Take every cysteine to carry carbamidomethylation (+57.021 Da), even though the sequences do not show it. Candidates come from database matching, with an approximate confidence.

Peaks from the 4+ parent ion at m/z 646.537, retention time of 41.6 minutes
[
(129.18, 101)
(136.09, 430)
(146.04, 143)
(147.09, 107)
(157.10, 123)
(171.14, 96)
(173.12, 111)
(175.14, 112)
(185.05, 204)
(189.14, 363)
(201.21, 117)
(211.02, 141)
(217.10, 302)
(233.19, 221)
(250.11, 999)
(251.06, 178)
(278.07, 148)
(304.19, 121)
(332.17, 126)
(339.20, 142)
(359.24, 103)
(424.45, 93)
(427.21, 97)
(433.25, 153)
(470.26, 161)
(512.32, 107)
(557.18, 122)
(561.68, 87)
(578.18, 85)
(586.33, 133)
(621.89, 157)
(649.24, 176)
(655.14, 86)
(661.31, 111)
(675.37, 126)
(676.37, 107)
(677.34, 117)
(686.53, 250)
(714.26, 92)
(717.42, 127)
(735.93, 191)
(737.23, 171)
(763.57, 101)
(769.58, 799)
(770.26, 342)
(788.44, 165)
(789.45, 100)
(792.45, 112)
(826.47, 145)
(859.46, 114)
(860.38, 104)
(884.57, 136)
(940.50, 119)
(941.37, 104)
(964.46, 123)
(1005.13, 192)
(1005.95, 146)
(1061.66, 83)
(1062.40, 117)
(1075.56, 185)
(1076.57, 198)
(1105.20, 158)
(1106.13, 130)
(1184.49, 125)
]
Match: NYPSLELDKMAHGYGEESEEER
Certainty: 99%
Chemical formula: C109H163N29O42S; Theoretical neutral mass: 2582.1231 Da; Intensity explained: 43%; Cleavages seen: 13 of 21; Source protein: Secretogranin-1 (CHGB, P05060); Residues: 388-409; Order taken from the database: N1-Y2, L7-D8, K9-A11, G13-Y14, G15-E17, S18-E19
Peak identities: 250.11 [a2], 769.58 [y20^3], 136.09 [immonium Y], 217.10 [y3^2], 1005.13 [y17^2], 649.24 [y5], 737.23 [y19^3], 1105.20 [y19^2], 433.25 [y3], 278.07 [b2], 826.47 [y14^2], 1184.49 [y10], 157.10 [y1-H2O], 964.46 [y8], 557.18 [b5-H2O], 304.19 [y2], 940.50 [y16^2], 175.14 [y1], 661.31 [y11^2], 1061.66 [y18^2]

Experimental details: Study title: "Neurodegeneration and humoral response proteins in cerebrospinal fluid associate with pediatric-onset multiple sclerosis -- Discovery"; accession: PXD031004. Organism: Homo sapiens. Conditions of this sample: material: cerebrospinal fluid; time: first demyelinating attack. Proteolysis: trypsin. What were the spectra measured on? Orbitrap Fusion. MS2 resolution: low (0.5 m/z tolerance).